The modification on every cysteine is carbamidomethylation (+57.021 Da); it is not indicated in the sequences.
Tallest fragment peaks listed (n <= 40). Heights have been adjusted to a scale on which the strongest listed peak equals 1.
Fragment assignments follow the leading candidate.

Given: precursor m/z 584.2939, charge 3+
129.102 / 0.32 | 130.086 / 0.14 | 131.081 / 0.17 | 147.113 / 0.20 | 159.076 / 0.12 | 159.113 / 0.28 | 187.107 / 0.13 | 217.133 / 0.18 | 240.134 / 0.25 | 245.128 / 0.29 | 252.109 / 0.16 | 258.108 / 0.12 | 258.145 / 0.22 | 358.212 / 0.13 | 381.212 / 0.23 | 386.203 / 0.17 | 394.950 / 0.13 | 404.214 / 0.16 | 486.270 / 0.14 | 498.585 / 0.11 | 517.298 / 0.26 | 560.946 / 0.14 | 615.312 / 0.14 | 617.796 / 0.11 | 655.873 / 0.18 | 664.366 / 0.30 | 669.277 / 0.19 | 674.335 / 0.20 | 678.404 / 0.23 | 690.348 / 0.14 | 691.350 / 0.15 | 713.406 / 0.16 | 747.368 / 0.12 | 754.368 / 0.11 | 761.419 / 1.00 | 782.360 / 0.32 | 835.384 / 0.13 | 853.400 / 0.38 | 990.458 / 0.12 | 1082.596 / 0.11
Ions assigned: y1 (147.11), y3 (404.21), y4 (517.30), y5 (664.37), y6 (761.42), y6^2 (381.21), y9 (1082.60), y11^2 (690.35), y12^2 (747.37), y12^3 (498.59), b2 (159.08), b3 (258.15), b6 (669.28), b7 (782.36), b8 (853.40), b9 (990.46), b11^2 (617.80), b12^2 (674.34), y1-H2O (129.10), y1-NH3 (130.09), y3-H2O (386.20), b3-H2O (240.13), b8-H2O (835.38), a2 (131.08), a7 (754.37), int(SV-CO) (159.11), int(SV) (187.11), int(PF-CO) (217.13), int(PF) (245.13), int(NH) (252.11), int(QE) (258.11), int(PFI) (358.21), int(PFIQ) (486.27), int(PFIQE) (615.31)
Interpretation: ASVNHCLAHPFIQEK
Confidence: very strong, 99%
Calculated monoisotopic mass: 1749.8621 Da
Mass error: -1.3 ppm
Intensity explained: 88%
Cleavages seen: 11 of 14
Neutral mass: 1749.860 Da

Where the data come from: enzyme=trypsin. Source instrument: Orbitrap Fusion.